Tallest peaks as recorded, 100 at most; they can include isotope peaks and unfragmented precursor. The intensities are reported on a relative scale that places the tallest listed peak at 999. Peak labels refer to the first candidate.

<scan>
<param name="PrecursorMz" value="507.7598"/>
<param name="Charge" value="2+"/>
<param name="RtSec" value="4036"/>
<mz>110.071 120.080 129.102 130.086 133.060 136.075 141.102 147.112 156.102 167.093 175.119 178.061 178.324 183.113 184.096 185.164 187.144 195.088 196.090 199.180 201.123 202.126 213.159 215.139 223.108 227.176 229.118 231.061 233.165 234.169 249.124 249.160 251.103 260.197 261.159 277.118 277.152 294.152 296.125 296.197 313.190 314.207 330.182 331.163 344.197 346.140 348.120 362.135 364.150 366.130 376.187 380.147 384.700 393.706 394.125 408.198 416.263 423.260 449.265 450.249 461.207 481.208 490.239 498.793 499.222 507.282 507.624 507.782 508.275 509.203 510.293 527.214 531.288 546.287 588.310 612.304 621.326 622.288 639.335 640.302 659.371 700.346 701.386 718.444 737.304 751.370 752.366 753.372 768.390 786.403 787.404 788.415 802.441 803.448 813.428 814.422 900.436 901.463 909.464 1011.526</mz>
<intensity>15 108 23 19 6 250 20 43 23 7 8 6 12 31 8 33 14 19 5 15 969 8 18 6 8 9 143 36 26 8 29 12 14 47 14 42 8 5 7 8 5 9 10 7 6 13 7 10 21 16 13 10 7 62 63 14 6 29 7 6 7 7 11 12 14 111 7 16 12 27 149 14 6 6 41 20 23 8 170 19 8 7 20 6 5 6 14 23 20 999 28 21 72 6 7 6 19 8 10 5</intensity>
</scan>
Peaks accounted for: 786.403 -> y6, 201.123 -> a2, 136.075 -> immonium Y, 639.335 -> y5, 510.293 -> y4, 229.118 -> b2, 120.080 -> immonium F, 393.706 -> y6++, 260.197 -> y2, 147.112 -> y1, 277.118 -> internal FE, 423.260 -> y3, 249.124 -> internal FE-CO, 787.404 -> y6 M+1, 233.165 -> internal IF-CO, 621.326 -> y5-H2O, 129.102 -> y1-H2O, 364.150 -> internal FES, 768.390 -> y6-H2O, 130.086 -> y1-NH3, 527.214 -> internal FESY, 261.159 -> internal IF, 251.103 -> internal SY, 376.187 -> b3, 346.140 -> internal FES-H2O, 380.147 -> internal ESY, 362.135 -> internal ESY-H2O, 234.169 -> internal IF-CO M+1, 223.108 -> internal SY-CO, 202.126 -> a2 M+1, 384.700 -> y6-H2O++, 450.249 -> y7++
Sequences that fit:
  DIFESYLK	almost certain, 99%
Mods: none; Molecular formula: C48H71N9O15; Calculated mass: 1013.5070 Da; Intensity explained: 76%; Backbone bonds with an ion: 7 of 7; Observed mass: 1013.505 Da; Stretches of unproven order: none

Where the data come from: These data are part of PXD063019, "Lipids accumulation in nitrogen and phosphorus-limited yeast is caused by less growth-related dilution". Organisms in this study: Yarrowia lipolytica and Rhodotorula toruloides. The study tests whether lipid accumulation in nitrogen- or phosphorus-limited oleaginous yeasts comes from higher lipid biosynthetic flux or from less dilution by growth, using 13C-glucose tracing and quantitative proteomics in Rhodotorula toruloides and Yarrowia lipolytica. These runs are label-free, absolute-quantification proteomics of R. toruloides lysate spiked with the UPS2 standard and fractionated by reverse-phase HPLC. The sample: strain: IFO0880; material: cells; method: label-free data-dependent acquisition, Orbitrap Fusion Lumos. Peptides were produced with trypsin as the protease. Ions fragmented via HCD.